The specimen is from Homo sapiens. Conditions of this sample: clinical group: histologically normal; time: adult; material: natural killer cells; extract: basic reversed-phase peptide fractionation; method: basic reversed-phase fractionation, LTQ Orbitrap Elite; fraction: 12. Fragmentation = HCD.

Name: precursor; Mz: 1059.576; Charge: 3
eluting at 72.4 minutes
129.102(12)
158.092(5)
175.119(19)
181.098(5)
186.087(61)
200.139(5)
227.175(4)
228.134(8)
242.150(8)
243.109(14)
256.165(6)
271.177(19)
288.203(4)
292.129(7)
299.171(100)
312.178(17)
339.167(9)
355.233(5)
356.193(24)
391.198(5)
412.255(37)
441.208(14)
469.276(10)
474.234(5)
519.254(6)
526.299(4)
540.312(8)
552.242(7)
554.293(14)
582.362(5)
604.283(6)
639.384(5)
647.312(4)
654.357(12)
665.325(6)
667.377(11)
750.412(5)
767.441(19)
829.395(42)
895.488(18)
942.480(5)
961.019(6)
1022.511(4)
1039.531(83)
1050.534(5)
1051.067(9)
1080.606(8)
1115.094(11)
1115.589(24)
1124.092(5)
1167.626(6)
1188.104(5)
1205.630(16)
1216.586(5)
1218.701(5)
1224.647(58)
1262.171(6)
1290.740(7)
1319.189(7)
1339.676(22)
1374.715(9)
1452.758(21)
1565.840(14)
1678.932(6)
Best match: [+43.0058]-AALLQNLYQPTGGQLLLDGKPLPQYEHR [good]
PTMs: carbamylation on the N-terminus
Chemical formula: C143H226N40O42
Monoisotopic mass: 3175.6778 Da
Backbone bonds with an ion: 20 of 27
Species: Homo sapiens
Observed mass: 3175.706 Da
Stretches of unproven order: A1-A2, Q9-T11, G12-Q14, P23-Q24, Y25-E26
Ions assigned:
299.171  b3
1039.531  y8
186.087  b2
1224.647  y10
829.395  y6
412.255  b4
356.193  int LQN
1115.589  y20-NH3 2+
1339.676  y11
1452.758  y12
175.119  y1
767.441  b7
271.177  a3
895.488  y15-NH3 2+
312.178  y2
1205.630  y21 2+
441.208  int PTGGQ
1565.840  y13
554.293  int PTGGQL
243.109  int QN
654.357  b6
1115.094  y20-H2O 2+
469.276  int LLQN
1051.067  y19-H2O 2+
1374.715  y24-NH3 2+
242.150  int LQ
228.134  int NL
540.312  b5
1319.189  y23 2+
292.129  int YQ
604.283  y4
1167.626  y9
1678.932  y14
1262.171  y22 2+
961.019  y17 2+
519.254  int QNLY
158.092  a2
1124.092  y20 2+
355.233  int LLQ
391.198  int NLY
750.412  b7-NH3
200.139  int NL-CO
942.480  y7
227.175  int LL
1022.511  y8-NH3